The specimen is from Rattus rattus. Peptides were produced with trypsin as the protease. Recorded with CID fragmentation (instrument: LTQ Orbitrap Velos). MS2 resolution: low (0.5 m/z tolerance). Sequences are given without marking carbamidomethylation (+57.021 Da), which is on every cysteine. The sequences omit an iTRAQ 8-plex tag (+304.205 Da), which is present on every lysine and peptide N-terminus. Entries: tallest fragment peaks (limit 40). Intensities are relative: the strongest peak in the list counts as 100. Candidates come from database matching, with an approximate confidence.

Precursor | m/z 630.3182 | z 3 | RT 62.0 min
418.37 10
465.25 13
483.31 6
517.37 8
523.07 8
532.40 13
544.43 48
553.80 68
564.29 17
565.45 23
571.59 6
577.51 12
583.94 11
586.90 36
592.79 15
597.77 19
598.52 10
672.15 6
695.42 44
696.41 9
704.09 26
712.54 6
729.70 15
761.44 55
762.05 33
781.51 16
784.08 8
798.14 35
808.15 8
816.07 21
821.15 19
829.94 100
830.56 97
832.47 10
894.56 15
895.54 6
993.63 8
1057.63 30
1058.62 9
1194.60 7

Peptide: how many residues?
The peptide is 13 residues long.

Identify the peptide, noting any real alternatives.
{"LM(ox)SELYHPDDHVL": "firm, 99%"}

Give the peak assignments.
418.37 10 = b_1+
465.25 13 = y_4-H2O+
483.31 6 = y_4+
517.37 8 = unknown
523.07 8 = unknown
532.40 13 = unknown
544.43 48 = unknown
553.80 68 = b_11+++
564.29 17 = unknown
565.45 23 = b_2+
571.59 6 = unknown
577.51 12 = unknown
583.94 11 = unknown
586.90 36 = b_12+++
592.79 15 = unknown
597.77 19 = b_7++
598.52 10 = unknown
672.15 6 = unknown
695.42 44 = y_6+
696.41 9 = y_6+ isotope
704.09 26 = b_9++
712.54 6 = unknown
729.70 15 = unknown
761.44 55 = b_10++
762.05 33 = unknown
781.51 16 = b_4+
784.08 8 = unknown
798.14 35 = unknown
808.15 8 = unknown
816.07 21 = unknown
821.15 19 = b_11-H2O++
829.94 100 = b_11++
830.56 97 = unknown
832.47 10 = y_7+
894.56 15 = b_5+
895.54 6 = b_5+ isotope
993.63 8 = unknown
1057.63 30 = b_6+
1058.62 9 = b_6+ isotope
1194.60 7 = b_7+

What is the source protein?
Translation initiation factor eIF2B subunit beta (Eif2b2, Q62818, Rattus norvegicus), residues 339 to 351.

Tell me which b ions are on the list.
b1, b2, b4, b5, b6, b7, b9, b10, b11 and b12.

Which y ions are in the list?
y4, y6 and y7.